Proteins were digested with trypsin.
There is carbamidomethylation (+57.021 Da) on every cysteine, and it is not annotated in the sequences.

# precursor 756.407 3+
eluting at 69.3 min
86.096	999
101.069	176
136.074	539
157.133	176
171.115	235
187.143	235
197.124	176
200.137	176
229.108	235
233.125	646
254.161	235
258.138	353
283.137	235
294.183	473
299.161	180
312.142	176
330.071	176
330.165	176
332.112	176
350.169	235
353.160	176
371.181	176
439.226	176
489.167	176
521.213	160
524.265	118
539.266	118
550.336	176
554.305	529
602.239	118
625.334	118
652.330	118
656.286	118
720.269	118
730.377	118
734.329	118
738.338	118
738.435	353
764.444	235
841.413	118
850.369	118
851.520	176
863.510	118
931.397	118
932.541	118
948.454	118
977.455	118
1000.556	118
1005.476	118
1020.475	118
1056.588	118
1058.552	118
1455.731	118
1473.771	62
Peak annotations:
- imm. L/I, 86.096
- imm. Q, 101.069
- imm. Y, 136.074
- a2, 187.143
- b2-H2O, 197.124
- y2, 294.183
- b3, 330.165
- y4, 554.305
- y5, 625.334
- y6, 738.435
- y7, 851.520
- b9-NH3, 931.397
- b9, 948.454
- b10, 1005.476
ID: ITDAYAQNAGIANLLLAPYFK (0.90)
Modified residues: none
Monoisotopic mass: 2266.1998 Da
Stretches of unproven order: I1-D3, A4-A9, I11-L14, P18-Y19, F20-K21